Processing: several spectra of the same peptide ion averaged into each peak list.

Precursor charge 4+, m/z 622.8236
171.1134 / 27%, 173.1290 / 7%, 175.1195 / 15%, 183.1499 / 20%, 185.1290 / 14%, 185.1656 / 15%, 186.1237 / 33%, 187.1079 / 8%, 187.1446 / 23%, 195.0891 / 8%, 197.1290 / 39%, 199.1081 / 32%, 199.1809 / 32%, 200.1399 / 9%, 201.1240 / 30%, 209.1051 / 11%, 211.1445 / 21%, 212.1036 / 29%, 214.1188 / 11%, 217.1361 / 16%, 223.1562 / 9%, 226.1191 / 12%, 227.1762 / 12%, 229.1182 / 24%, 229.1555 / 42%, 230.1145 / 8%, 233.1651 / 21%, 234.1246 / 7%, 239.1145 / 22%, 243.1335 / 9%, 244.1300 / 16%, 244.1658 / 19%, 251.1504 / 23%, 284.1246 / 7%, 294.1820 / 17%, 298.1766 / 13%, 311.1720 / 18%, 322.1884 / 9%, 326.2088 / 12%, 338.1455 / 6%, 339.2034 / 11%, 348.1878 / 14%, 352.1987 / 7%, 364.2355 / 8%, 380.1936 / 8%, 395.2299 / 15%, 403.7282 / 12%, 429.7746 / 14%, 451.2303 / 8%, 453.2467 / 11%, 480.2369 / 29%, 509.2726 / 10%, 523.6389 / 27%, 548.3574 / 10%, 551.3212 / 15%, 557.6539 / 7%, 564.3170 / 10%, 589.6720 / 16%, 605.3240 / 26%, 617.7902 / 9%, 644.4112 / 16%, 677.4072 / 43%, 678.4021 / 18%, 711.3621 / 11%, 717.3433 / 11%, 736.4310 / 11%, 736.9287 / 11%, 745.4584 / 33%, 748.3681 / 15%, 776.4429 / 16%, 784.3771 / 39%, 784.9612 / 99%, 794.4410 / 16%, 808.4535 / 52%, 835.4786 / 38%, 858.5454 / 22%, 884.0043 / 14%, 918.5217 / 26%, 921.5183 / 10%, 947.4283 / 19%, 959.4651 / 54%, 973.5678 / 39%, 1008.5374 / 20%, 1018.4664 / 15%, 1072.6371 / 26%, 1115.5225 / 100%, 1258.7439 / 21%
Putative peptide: LLLHAEMLTITHPAYGNSMTFK
Estimated probability: 0.99
Mods: none; Intensity explained: 23%; Backbone bonds with an ion: 10 of 21; Source protein: Dual-specificity RNA pseudouridine synthase RluA (rluA, P0AA37); Location: 193-214; Organism: Escherichia coli; Order taken from the database: L3-A5, M7-L8, T9-H12, G16-M19, F21-K22
Matched peaks: 294.1820 (y2); 395.2299 (y3); 784.3771 (y7); 947.4283 (y8); 1018.4664 (y9); 1115.5225 (y10); 227.1762 (b2); 548.3574 (b5); 677.4072 (b6); 339.2034 (b6^2); 921.5183 (b8); 617.7902 (y11-18^2); 199.1809 (a2); 322.1884 (int(LHA)); 338.1455 (int(HAE)); 352.1987 (int(ITH)); 364.2355 (int(LLH)); 451.2303 (int(LHAE)); 453.2467 (int(TITH)); 678.4021 (b6 M+1)

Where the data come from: In terms of species, the sample is from Escherichia coli. Precursor fragmentation: HCD.